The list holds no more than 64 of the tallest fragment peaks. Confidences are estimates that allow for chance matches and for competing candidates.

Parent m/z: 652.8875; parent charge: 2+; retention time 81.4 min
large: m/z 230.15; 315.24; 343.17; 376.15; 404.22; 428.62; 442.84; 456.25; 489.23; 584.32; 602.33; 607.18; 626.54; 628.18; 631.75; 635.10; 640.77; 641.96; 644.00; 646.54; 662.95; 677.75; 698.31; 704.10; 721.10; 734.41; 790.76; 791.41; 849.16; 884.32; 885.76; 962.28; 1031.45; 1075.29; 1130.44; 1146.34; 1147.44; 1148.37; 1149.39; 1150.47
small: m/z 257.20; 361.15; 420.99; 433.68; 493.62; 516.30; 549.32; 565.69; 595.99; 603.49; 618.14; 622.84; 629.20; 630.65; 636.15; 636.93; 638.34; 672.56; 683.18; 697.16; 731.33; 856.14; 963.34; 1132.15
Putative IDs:
1. [TMT6plex]-LIQNWFVR, probability 0.99
Monoisotopic mass: 1303.7604 Da; Precursor mass error: +0.1 ppm; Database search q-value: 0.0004; Taxon: Mus musculus; Precursor neutral mass: 1303.760 Da; Order not fixed by the main ion series: none
Explained peaks: 315.24 a1, 343.17 b1, 361.15 y5²⁺, 420.99 y3, 456.25 b2, 584.32 b3, 607.18 y4, 644.00 parent-H2O²⁺, 698.31 b4, 849.16 y6, 884.32 b5, 962.28 y7, 963.34 y7 iso1, 1031.45 b6, 1130.44 b7

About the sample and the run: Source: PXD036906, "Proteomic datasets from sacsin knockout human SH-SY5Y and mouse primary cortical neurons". The origin of the sample is Mus musculus. Peptides were produced with trypsin as the protease. The method of fragmentation was CID. MS2 resolution: low (0.5 m/z tolerance).